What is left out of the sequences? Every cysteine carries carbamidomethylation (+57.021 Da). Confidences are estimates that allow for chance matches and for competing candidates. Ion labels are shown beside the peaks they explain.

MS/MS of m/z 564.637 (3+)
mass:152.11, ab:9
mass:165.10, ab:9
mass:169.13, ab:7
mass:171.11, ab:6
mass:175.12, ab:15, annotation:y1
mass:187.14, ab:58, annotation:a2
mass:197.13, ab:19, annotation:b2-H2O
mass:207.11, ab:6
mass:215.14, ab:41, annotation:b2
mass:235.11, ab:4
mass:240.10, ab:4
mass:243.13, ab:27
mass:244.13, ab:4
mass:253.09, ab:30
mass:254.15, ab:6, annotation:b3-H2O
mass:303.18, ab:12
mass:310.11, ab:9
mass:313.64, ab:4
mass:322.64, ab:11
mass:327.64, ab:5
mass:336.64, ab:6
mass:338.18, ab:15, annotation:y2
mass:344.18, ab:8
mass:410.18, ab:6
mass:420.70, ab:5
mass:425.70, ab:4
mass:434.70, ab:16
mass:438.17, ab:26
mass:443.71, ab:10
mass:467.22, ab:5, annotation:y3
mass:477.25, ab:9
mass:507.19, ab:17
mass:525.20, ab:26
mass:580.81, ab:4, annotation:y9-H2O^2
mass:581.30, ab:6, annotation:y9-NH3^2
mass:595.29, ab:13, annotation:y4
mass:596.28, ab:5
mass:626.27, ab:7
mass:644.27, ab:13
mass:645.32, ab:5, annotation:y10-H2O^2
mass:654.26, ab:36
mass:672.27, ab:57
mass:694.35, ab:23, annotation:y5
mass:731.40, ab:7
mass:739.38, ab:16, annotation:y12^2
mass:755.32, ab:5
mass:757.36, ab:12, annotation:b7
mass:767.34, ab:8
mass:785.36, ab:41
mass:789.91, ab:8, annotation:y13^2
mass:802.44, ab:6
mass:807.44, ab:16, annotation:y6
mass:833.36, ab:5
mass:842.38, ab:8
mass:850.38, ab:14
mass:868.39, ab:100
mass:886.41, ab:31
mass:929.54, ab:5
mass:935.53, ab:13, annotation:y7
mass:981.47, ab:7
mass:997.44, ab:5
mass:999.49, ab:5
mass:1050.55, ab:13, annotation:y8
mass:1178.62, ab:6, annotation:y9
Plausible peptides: {"LTGLEQDKIVQEYR": 0.99}
Mods: none
Elemental formula: C74H122N20O25
Monoisotopic mass: 1690.8890 Da
Cleavages seen: 11 of 13
Protein match: DNA gyrase subunit A (gyrA, Q1LQH7)
Taxon: Cupriavidus metallidurans
Observed mass: 1690.889 Da
Order not shown by the fragments: G3-E5

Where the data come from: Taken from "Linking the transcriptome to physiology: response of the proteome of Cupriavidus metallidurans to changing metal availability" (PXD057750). The sample was obtained from Cupriavidus metallidurans CH34. Conditions of this sample: medium: Tris-buffered mineral salt medium with sodium gluconate. Proteins were proteolysed with trypsin. Instrument and fragmentation method: Orbitrap Exploris 480, HCD.